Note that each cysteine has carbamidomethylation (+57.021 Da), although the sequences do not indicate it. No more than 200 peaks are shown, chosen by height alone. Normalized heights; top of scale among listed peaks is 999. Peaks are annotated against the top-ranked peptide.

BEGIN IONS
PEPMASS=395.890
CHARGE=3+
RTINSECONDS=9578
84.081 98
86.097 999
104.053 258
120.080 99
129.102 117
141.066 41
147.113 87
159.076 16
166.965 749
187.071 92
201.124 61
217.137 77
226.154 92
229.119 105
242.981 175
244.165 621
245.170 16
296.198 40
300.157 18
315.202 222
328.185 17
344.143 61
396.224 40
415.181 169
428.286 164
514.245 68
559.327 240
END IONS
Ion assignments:
- y1, 147.113
- y2, 244.165
- y3, 315.202
- y4, 428.286
- y5, 559.327
- b2, 187.071
- b3, 300.157
- b4, 415.181
- b5, 514.245
- y1-H2O, 129.102
- y2-H2O, 226.154
- a2, 159.076
- int DL-CO, 201.124
- int DL, 229.119
- int LDV, 328.185
- int DLD, 344.143
- Imm-K-NH3, 84.081
- Imm-L/I, 86.097
- Imm-M, 104.053
- y2 iso1, 245.170
Possible peptides:
  ADLDVIMIAPK (confident)
Modifications: none
Elemental formula: C53H92N12O16S
Calculated monoisotopic mass: 1184.6475 Da
Bonds covered: 9 of 10
Species: Pseudomonas putida

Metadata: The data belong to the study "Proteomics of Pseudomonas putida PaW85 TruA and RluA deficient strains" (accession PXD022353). Sample source (organism): Pseudomonas putida KT2440. The sample: strain: PaW85 (KT2440 isogenic); material: whole cells; genotype: wild type; medium: M9 glucose + casamino acids; time: mid-log phase. Peptides were produced with trypsin as the protease. MS/MS acquired on LTQ Orbitrap XL.